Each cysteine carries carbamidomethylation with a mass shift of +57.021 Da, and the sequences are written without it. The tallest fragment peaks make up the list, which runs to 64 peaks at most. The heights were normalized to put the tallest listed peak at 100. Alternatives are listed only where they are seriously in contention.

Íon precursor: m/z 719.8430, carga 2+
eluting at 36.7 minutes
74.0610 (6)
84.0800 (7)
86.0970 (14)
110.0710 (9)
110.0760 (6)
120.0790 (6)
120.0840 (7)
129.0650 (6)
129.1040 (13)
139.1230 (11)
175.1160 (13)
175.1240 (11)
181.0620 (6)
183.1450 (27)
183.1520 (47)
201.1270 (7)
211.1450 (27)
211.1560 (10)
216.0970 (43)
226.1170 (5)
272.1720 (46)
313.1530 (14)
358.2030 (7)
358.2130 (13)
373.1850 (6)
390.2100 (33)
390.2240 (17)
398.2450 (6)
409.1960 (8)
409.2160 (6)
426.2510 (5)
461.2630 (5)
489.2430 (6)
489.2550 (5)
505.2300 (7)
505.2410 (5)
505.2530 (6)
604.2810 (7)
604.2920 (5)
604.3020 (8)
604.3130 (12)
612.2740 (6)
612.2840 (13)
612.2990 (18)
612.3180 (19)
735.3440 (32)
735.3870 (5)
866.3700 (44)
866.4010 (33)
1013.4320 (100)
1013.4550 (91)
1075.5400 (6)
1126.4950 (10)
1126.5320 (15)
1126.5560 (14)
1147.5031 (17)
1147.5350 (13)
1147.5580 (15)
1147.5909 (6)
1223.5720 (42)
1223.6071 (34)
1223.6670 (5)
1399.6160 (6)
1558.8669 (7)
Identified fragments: 175.1160 -> y1+ +R, 390.2100 -> y4+ +SGA, 505.2410 -> y5+ +D, 604.3020 -> y6+ +V, 735.3440 -> y7+ +M, 866.4010 -> y8+ +M, 1013.4550 -> y9+ +F, 1126.5320 -> y10+ +I, 1223.6071 -> y11+ +P, 612.2990 -> y11++, 216.0970 -> b2+ +TN, 313.1530 -> b3+ +P, 373.1850 -> y4-NH3+, 409.2160 -> b4-NH3+, 74.0610 -> a1+, 358.2130 -> internal-PIF, 489.2550 -> internal-PIFM, 86.0970 -> immonium L/I, 120.0790 -> immonium F
Proposed peptide: TNPIFMMVDSGAR
Estimated confidence: almost certain, 99%
Error: -2.1 ppm
Share of listed intensity explained: 37%
Bond coverage: 9 of 12
Protein: DNA-directed RNA polymerase subunit beta' (rpoC, A0A423V2V0)
Species: Streptomyces globisporus
Measured neutral mass: 1437.671 Da

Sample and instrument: Sample: Streptomyces globisporus. Conditions of this sample: material: mycelium; setting: rhizosphere isolate of wild medicinal plants; medium: ISP-4 broth; time: 3 days growth; extract: intracellular proteins, tryptic digest. The protease here was trypsin. Instrument: TripleTOF 5600.